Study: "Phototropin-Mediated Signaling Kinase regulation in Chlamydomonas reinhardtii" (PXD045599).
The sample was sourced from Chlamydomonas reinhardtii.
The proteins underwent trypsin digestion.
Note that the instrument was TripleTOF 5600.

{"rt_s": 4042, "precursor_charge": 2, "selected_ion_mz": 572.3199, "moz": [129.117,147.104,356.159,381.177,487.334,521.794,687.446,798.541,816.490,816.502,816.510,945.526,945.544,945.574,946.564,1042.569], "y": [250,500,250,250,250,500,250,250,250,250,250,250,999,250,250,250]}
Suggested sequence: TPEELSNLIK (0.90)
Modifications: none; Molecular formula: C50H86N12O18; Bonds covered: 4 of 9; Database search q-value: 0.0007; Residues whose order the peaks leave open: L5-K10
Peak assignments: y9++ (521.794), y6 (687.446), y7 (816.490), y8 (945.526), y9 (1042.569)